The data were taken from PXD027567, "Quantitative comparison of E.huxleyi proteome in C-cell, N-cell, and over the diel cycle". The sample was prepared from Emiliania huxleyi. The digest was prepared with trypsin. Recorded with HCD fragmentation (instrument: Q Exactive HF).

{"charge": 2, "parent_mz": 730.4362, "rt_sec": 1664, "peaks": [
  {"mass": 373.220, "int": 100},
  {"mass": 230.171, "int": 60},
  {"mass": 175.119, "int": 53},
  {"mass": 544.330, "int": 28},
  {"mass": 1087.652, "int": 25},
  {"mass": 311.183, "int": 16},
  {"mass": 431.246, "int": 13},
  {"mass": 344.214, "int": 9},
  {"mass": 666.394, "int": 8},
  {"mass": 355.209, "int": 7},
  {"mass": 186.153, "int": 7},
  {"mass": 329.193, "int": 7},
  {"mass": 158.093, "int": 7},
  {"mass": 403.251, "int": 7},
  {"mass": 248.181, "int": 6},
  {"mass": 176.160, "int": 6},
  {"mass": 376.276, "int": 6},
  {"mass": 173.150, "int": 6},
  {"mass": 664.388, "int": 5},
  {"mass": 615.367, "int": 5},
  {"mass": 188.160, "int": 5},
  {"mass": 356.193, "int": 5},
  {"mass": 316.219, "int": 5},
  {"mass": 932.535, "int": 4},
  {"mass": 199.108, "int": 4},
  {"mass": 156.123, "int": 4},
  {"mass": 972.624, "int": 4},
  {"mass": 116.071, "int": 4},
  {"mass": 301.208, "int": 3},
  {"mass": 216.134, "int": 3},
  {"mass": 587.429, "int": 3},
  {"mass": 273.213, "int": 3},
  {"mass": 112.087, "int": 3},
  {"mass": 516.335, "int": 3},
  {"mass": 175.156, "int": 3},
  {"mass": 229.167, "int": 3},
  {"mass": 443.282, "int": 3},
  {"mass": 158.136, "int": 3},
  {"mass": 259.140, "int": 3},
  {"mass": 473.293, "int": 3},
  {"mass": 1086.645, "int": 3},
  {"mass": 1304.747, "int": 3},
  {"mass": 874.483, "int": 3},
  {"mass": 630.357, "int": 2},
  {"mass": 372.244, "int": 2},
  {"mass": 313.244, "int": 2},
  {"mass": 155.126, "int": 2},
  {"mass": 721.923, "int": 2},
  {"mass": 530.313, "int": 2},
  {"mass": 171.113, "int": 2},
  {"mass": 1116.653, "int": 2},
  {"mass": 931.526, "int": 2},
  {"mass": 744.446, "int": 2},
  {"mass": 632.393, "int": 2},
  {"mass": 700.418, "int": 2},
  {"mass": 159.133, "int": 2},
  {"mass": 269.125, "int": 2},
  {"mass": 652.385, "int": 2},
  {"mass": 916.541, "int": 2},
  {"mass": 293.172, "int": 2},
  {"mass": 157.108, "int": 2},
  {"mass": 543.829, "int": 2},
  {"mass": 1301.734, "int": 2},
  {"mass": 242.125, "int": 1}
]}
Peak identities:
112.087,imm R-NH3
157.108,y1-H2O
158.093,y1-NH3
171.113,internal PT-CO
175.119,y1
199.108,internal PT
230.171,tag ion
259.140,y2-NH3
316.219,a1
344.214,b1
355.209,y3-H2O
356.193,y3-NH3
373.220,y3
403.251,a2
431.246,b2
473.293,internal K[TMT6plex]D
516.335,a3
544.330,b3
615.367,b4
721.923,prec-NH3++
916.541,y6
972.624,b5
1087.652,b6
1116.653,y8
Peptide candidates:
#1 [TMT6plex]-NSIAK[TMT6plex]DPTR, probability 99%
Modified residues: a TMT 6/10/11-plex tag on the N-terminus and a TMT 6/10/11-plex tag on K5 | Molecular formula: C57[13C]8H112N16[15N]2O19 | Calculated monoisotopic mass: 1458.8560 Da | Error: +1.2 ppm